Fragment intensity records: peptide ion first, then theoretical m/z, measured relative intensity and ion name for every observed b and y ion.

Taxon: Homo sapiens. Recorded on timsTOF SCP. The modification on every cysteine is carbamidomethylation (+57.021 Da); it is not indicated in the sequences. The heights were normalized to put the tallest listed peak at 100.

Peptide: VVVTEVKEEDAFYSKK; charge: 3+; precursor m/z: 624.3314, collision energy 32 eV
275.21, 38 "y(2)"
298.21, 19 "b(3)"
362.24, 33 "y(3)"
399.26, 38 "b(4)"
429.72, 69 "y(7) 2+"
525.30, 38 "y(4)"
622.81, 35 "y(10) 2+"
672.35, 18 "y(11) 2+"
672.37, 33 "y(5)"
736.87, 18 "y(12) 2+"
743.41, 44 "y(6)"
787.39, 30 "y(13) 2+"
836.93, 100 "y(14) 2+"
858.44, 40 "y(7)"
886.46, 49 "y(15) 2+"
1116.52, 25 "y(9)"
1343.68, 23 "y(11)"
1472.73, 23 "y(12)"

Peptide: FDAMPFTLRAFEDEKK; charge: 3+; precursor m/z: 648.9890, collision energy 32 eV
263.10, 76 "b(2)"
334.14, 74 "b(3)"
404.25, 23 "y(3)"
465.18, 22 "b(4)"
568.31, 70 "y(9) 2+"
692.37, 100 "y(11) 2+"
740.89, 81 "y(12) 2+"
806.41, 64 "y(13) 2+"
841.93, 74 "y(14) 2+"
866.43, 41 "y(7)"
899.45, 71 "y(15) 2+"
899.93, 53 "b(15) 2+"

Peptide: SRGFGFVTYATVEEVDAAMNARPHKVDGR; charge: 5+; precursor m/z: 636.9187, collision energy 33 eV
232.14, 29 "y(2)"
301.16, 21 "b(3)"
326.66, 37 "b(6) 2+"
347.17, 18 "y(3)"
404.72, 27 "y(7) 2+"
426.72, 38 "b(8) 2+"
446.24, 14 "y(4)"
448.23, 31 "b(4)"
482.78, 28 "y(8) 2+"
505.25, 33 "b(5)"
508.25, 41 "b(9) 2+"
518.29, 49 "y(9) 2+"
543.77, 32 "b(10) 2+"
574.33, 21 "y(5)"
575.32, 35 "y(10) 2+"
594.30, 19 "b(11) 2+"
640.84, 79 "y(11) 2+"
652.32, 69 "b(6)"
676.35, 100 "y(12) 2+"
711.39, 34 "y(6)"
711.87, 50 "y(13) 2+"
751.39, 56 "b(7)"
769.39, 86 "y(14) 2+"
772.87, 3 "b(14) 2+"
808.44, 42 "y(7)"
818.92, 78 "y(15) 2+"
852.44, 46 "b(8)"
883.44, 44 "y(16) 2+"
947.96, 33 "y(17) 2+"
997.50, 27 "y(18) 2+"
1015.50, 12 "b(9)"
1016.48, 21 "b(19) 2+"
1048.02, 27 "y(19) 2+"
1083.54, 18 "y(20) 2+"
1086.54, 22 "b(10)"
1187.58, 40 "b(11)"

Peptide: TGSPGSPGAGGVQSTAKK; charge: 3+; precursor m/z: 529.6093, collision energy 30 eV
246.11, 64 "b(3)"
346.24, 35 "y(3)"
381.23, 87 "y(7) 2+"
400.18, 30 "b(5)"
409.74, 60 "y(8) 2+"
438.25, 92 "y(9) 2+"
447.29, 50 "y(4)"
473.77, 78 "y(10) 2+"
487.21, 25 "b(6)"
534.32, 55 "y(5)"
550.81, 94 "y(12) 2+"
594.32, 68 "y(13) 2+"
622.83, 85 "y(14) 2+"
641.29, 10 "b(8)"
662.38, 38 "y(6)"
671.36, 78 "y(15) 2+"
714.88, 50 "y(16) 2+"
818.47, 38 "y(8)"
875.49, 58 "y(9)"
1003.55, 100 "y(11)"
1100.61, 35 "y(12)"

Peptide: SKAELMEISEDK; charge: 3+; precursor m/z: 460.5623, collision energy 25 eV
478.21, 73 "y(4)"
529.30, 91 "b(5)"
591.30, 69 "y(5)"
720.34, 100 "y(6)"
789.38, 44 "b(7)"

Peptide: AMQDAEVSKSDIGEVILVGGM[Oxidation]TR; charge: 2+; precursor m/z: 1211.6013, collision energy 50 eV
446.17, 50 "b(4)"
517.21, 74 "b(5)"
537.24, 100 "y(5)"
636.31, 42 "y(6)"
749.40, 18 "y(7)"
960.45, 38 "b(9)"
1162.50, 42 "b(11)"

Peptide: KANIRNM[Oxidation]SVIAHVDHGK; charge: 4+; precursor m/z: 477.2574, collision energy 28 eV
341.19, 83 "y(3)"
346.68, 47 "y(6) 2+"
382.20, 72 "y(7) 2+"
438.74, 100 "y(8) 2+"
456.22, 53 "y(4)"
466.24, 75 "b(8) 2+"
515.78, 62 "b(9) 2+"
555.29, 82 "y(5)"
572.32, 60 "b(10) 2+"
607.84, 61 "b(11) 2+"
692.35, 36 "y(6)"
763.38, 58 "y(7)"
783.41, 31 "b(14) 2+"
876.47, 61 "y(8)"
880.45, 45 "b(16) 2+"
931.48, 41 "b(8)"

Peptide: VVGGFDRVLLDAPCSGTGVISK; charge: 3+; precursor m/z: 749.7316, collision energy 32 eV
234.14, 13 "y(2)"
347.23, 19 "y(3)"
415.73, 50 "b(8) 2+"
503.26, 100 "y(10) 2+"
503.32, 27 "y(5)"
538.77, 43 "y(11) 2+"
586.33, 30 "b(11) 2+"
604.37, 18 "y(6)"
621.85, 39 "b(12) 2+"
652.83, 22 "y(13) 2+"
661.39, 33 "y(7)"
748.42, 17 "y(8)"
750.39, 36 "b(14) 2+"
872.94, 44 "b(17) 2+"
901.45, 27 "b(18) 2+"
908.45, 22 "y(9)"
943.54, 10 "b(9)"
1005.50, 20 "y(10)"
1007.52, 18 "b(20) 2+"
1025.03, 28 "y(20) 2+"
1056.62, 23 "b(10)"
1074.56, 11 "y(21) 2+"
1171.65, 19 "b(11)"
1191.57, 16 "y(12)"
1242.68, 14 "b(12)"
1304.65, 17 "y(13)"